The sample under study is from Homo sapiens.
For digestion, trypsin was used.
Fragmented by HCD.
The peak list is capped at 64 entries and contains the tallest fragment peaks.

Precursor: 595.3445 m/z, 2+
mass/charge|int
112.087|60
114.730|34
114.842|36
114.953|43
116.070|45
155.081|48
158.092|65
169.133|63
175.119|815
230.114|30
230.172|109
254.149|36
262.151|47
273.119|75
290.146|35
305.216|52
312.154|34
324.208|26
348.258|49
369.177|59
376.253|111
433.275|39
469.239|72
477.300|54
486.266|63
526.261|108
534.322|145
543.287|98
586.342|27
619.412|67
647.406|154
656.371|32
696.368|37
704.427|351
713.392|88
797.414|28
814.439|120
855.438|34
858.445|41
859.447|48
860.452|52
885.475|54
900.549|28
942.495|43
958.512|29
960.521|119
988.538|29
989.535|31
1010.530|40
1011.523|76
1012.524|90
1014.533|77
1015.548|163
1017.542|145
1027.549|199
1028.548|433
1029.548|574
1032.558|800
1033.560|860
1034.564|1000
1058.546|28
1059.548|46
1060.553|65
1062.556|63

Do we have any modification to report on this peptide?
Yes, it has a TMTpro tag on the N-terminus.

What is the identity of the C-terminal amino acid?
Arginine (R)

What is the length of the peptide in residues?
9 residues in total.

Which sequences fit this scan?
#1 [+304.2071]-ATGLGPVDR, almost certain

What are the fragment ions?
112.087 immonium R-NH3
158.092 y1-NH3
175.119 y1
254.149 internal-GPV
273.119 y2-NH3
290.146 y2
305.216 cleaved tag
312.154 internal-PVD
348.258 a1
369.177 internal-GPVD
376.253 b1
469.239 y4-NH3
477.300 b2
486.266 y4
526.261 y5-NH3
534.322 b3
543.287 y5
586.342 prec-H2O^2+
619.412 a4
647.406 b4
656.371 y6
696.368 y7-NH3
704.427 b5
713.392 y7
797.414 y8-NH3
814.439 y8
900.549 b7

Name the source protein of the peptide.
Phosphoribosylformylglycinamidine synthase (PFAS, O15067), residues 110 to 118.

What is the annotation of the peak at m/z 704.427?
That's b5 at m/z 704.427, in other words the first 5 residues (ATGLG), charge 1+.

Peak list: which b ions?
b1, b2, b3, b4, b5 and b7.